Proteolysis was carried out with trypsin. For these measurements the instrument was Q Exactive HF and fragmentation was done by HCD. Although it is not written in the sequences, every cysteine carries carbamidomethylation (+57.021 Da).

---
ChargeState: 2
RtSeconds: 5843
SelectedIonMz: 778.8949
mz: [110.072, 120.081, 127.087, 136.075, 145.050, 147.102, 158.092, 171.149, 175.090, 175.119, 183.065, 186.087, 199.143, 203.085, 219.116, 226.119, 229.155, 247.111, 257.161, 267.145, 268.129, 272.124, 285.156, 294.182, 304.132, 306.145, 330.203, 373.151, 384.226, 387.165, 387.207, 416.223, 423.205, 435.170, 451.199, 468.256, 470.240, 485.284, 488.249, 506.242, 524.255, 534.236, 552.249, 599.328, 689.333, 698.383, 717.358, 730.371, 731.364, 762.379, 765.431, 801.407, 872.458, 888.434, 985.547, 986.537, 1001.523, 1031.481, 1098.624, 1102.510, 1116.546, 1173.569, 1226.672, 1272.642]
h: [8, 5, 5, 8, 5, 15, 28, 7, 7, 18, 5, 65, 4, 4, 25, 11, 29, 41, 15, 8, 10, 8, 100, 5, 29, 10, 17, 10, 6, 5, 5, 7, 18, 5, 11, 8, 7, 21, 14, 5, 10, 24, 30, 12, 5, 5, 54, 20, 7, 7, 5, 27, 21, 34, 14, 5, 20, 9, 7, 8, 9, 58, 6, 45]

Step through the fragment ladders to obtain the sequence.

Precursor m/z = 778.8949, charge = 2+, neutral mass = 1555.775 Da.

y series, read from the C-terminus, beginning at water plus a proton (19.018):
y1 175.119: +156.101 = R
y? 485.284: +310.165 = a gap (residues unknown)
y? 599.328: +114.044 = N
y? 730.371: +131.043 = M
y? 801.407: +71.036 = A
y? 888.434: +87.027 = S
y? 1001.523: +113.089 = L/I
y? 1116.546: +115.023 = D
y? 1173.569: +57.023 = G
y? 1272.642: +99.073 = V
Gap from the last y ion to MH+: 284.14 = a gap that fits F + H, or Q + R (order open)

With a proton (1.007) as the starting point, the b ladder from the N-terminus reads:
b2 186.087: +185.080 = a gap that fits A + N, or G + Q (order open)
b3 285.156: +99.069 = V
b4 384.226: +99.070 = V

The steps fix {185.080}VVGDLSAMN{310.165}R, where a mass stands for residues that they leave open. L stands for leucine or isoleucine, which have the same mass.

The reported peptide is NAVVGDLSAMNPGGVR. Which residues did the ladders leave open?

NA weighs 185.080, for the gap of 185.080.
PGGV weighs 310.164, for the gap of 310.165.
Whole peptide: calculated 1555.778 Da, measured 1555.775.

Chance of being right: 99%
Marked peaks: 158.09 a2; 171.15 int. VV-CO; 175.09 int. AM-CO; 175.12 y1; 186.09 b2; 199.14 int. VV; 203.09 int. AM; 257.16 a3; 267.15 b3-H2O; 268.13 b3-NH3; 272.12 int. VGD; 285.16 b3; 384.23 b4; 468.26 y5-NH3; 485.28 y5; 599.33 y6; 730.37 y7; 801.41 y8; 888.43 y9; 1001.52 y10; 1116.55 y11; 1173.57 y12; 1272.64 y13